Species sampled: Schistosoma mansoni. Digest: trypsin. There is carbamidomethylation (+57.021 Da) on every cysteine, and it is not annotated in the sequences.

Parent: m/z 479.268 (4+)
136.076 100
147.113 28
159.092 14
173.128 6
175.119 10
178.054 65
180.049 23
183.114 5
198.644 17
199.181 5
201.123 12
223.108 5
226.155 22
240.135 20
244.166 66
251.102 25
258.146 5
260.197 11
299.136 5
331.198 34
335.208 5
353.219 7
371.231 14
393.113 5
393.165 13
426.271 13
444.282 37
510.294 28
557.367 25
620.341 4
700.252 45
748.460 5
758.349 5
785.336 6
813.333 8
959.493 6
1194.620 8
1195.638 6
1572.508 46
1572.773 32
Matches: {"EKLPKPSNWGGYILSPK": "almost certain"}
Formula: C90H140N22O24; Calculated mass: 1913.0411 Da; Bonds covered: 8 of 16; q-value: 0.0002; From protein: pyridoxal 5'-phosphate synthase (PNPO, G4M1K6); Protein positions: 183-199; Species: Schistosoma mansoni; Observed mass: 1913.043 Da
Peak assignments:
* 136.076 = immonium Y
* 244.166 = y2
* 444.282 = y4
* 331.198 = y3
* 147.113 = y1
* 557.367 = y5
* 226.155 = y2-H2O
* 240.135 = b2-H2O
* 371.231 = b3
* 159.092 = immonium W
* 426.271 = y4-H2O
* 201.123 = int(LS)
* 1194.620 = b11
* 353.219 = b3-H2O
* 173.128 = int(LS-CO)
* 183.114 = int(LS-H2O)
* 258.146 = b2
* 299.136 = int(PSN)